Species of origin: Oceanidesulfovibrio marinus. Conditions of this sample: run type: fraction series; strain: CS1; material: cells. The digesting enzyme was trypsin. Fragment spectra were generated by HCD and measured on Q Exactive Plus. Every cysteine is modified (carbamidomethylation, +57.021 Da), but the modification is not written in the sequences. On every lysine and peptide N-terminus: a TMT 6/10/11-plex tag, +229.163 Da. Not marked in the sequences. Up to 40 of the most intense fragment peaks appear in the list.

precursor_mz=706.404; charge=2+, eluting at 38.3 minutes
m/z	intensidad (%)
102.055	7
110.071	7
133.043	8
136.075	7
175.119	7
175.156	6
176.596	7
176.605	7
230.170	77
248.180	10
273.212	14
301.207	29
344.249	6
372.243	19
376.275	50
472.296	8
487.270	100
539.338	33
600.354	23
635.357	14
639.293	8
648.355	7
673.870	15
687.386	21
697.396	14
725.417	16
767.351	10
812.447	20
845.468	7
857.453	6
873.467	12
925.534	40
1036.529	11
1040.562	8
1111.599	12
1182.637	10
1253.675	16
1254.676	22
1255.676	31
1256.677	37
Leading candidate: AADLSWYK
Match probability: 0.99
Also possible: -
Mods: only the fixed ones | Elemental formula: C61[13C]8H104N12[15N]2O17 | Matched intensity: 68% | Bonds covered: 7 of 7 | Protein: Cytochrome C (DQK91_08520, A0A6P1ZLI2) | Order taken from the database: none
Fragment assignments: b3 487.270, cleaved tag 230.170, y1 376.275, y5 925.534, y2 539.338, b1 301.207, b4 600.354, b5 687.386, y4 812.447, b2 372.243, y3 725.417, a1 273.212, parent-18^2 697.396, b6 873.467, y7 1111.599, b7 1036.529, y6 1040.562, a6 845.468, immonium Y 136.075, a2 344.249